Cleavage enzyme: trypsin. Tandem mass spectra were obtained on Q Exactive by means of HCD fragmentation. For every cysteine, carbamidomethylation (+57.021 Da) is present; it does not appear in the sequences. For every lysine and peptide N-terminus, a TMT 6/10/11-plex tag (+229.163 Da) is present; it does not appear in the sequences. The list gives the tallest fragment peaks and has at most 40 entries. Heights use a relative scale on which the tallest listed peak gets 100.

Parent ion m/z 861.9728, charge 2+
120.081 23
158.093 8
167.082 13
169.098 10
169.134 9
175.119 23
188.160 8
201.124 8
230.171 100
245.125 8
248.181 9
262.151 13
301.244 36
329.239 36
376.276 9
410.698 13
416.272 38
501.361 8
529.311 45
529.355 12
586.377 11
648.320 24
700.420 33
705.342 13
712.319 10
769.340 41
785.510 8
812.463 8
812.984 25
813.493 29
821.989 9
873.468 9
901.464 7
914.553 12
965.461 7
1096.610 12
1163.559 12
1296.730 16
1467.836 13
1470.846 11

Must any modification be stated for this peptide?
The answer is yes: phosphorylation on S9.

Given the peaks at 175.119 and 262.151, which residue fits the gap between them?
Gap 87.032: serine (S), residue mass 87.032.

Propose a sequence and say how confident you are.
VSIGNITLS(+79.97)PAVSR (almost certain)

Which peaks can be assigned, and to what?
[(230.171, "whole tag"), (529.311, "y5"), (416.272, "b2"), (329.239, "b1"), (301.244, "a1"), (700.420, "b5"), (813.493, "precursor-H3PO4++ isotope"), (812.984, "precursor-H3PO4++"), (175.119, "y1"), (1296.730, "y13-H3PO4"), (262.151, "y2"), (1096.610, "y11-H3PO4"), (914.553, "b7"), (529.355, "b3"), (586.377, "b4"), (169.098, "internal PA"), (501.361, "a3"), (245.125, "y2-NH3"), (812.463, "y8-H3PO4"), (201.124, "internal SI"), (158.093, "y1-NH3")]